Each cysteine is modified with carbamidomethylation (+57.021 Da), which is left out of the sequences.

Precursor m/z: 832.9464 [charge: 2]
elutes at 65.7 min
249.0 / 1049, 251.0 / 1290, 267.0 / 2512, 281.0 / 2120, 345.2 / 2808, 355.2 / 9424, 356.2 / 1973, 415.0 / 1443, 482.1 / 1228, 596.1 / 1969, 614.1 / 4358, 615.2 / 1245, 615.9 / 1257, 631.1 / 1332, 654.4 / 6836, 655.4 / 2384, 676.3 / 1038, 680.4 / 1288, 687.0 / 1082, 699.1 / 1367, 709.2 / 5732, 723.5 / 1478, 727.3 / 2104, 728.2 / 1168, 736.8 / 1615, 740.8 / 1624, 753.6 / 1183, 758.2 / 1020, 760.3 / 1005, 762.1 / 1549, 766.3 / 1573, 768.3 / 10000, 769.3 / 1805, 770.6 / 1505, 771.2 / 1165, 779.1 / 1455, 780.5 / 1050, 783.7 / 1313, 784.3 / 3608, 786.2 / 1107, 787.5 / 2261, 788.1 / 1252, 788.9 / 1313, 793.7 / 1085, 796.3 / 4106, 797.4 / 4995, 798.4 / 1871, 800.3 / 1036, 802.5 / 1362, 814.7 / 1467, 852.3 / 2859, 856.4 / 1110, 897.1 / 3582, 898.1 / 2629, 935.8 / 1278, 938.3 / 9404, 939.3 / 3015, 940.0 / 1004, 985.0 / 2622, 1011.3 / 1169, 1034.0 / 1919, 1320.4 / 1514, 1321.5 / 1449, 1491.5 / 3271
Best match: (-17.03)-QASENTLGLNPVIGIR [90%]
PTMs: cyclisation to pyroglutamate on the N-terminus
Molecular formula: C72H121N21O24
Error: -6.7 ppm
Explained intensity: 45%
From protein: Poly(3-hydroxyalkanoate) polymerase 1 (phaA, Q88D25)
Position in protein: 12-27
Organism: Pseudomonas putida
Neutral mass: 1663.878 Da
Residues whose order the peaks leave open: Q1-T6, P11-I13, G14-R16
Annotation:
y3 345.2
b6-H2O 596.1
b6 614.1
b6+i 615.2
y6 654.4
y6+i 655.4
a7 699.1
b7-H2O 709.2
b7 727.3
b7+i 728.2
b8-H2O 766.3
y7 768.3
y7+i 769.3
b8 784.3
b9 897.1
b9+i 898.1
y9 938.3
y9+i 939.3
b10 1011.3

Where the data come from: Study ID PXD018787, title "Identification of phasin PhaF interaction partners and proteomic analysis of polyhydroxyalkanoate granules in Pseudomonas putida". The biological material was derived from Pseudomonas putida KT2440. The sample: strain: KT2440; material: PHA granules; medium: M63 nitrogen-limited minimal medium with 15 mM sodium octanoate; time: 24 hours; extract: glycerol gradient granule isolation. The digestion used trypsin. Instrument: LTQ Orbitrap Velos (fragmentation by CID). MS2 resolution: low (0.5 m/z tolerance).